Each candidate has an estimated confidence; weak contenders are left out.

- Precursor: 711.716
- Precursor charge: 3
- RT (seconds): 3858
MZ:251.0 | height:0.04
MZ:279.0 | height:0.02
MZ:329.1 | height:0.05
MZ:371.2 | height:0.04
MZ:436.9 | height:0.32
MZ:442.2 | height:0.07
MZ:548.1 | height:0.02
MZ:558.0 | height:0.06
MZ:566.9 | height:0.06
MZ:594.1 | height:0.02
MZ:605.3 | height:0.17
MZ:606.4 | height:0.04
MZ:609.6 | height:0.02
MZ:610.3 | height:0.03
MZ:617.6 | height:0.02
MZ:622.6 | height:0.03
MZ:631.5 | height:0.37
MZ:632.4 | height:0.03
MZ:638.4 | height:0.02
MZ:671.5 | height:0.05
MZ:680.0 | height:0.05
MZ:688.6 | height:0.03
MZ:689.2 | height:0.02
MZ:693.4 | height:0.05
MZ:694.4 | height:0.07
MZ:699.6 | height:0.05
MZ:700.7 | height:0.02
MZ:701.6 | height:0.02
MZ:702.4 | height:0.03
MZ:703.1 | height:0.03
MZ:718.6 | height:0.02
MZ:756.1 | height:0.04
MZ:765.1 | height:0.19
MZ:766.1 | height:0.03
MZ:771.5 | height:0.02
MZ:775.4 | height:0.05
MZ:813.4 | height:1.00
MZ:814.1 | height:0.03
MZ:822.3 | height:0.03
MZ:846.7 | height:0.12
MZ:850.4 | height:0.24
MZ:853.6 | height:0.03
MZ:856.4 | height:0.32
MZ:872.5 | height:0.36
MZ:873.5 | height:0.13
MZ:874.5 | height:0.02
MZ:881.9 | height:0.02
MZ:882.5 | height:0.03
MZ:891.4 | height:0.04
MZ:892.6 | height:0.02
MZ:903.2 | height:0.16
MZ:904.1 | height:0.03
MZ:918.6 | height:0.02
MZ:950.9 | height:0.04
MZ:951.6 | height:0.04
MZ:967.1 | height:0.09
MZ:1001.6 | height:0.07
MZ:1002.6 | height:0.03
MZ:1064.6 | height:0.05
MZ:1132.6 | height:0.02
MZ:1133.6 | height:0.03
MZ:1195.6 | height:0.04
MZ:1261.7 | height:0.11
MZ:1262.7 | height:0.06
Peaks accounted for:
- y3, 329.1
- y4, 442.2
- y5, 605.3
- y6, 718.6
- y7, 775.4
- y8, 872.5
- y8++, 436.9
- b3, 371.2
- b7, 771.5
- b8, 918.6
- b10, 1132.6
- b10++, 566.9
- b11, 1261.7
- b11++, 631.5
- b12++, 680.0
- b14++, 765.1
- b15++, 846.7
- b16++, 903.2
- b17++, 951.6
- y5 isotope, 606.4
- y8 isotope, 873.5
- b11 isotope, 1262.7
Leading candidate: KLEPGM[Oxidation]VFTIEPGIYLPGR, confident, 98%
Modifications: oxidation on M6 | Formula: C99H157N23O27S | Bond coverage: 11 of 18 | Residues the ladder does not order: K1-E3, P4-V7, T9-I10, G18-R19

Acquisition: The sample: run type: fraction series; organism: Methanosaeta and Candidatus Velamenicoccus archaeovorus (enrichment culture); material: cells; medium: methanogenic medium with limonene as carbon source; extract: 10 000 S pellet (10kS cells); fraction: gel slice 01. Proteolysis was carried out with trypsin. The mass spectrometer used was LTQ Orbitrap Velos, with CID as the fragmentation method. Low-resolution MS/MS; allow 0.5 m/z on fragment masses.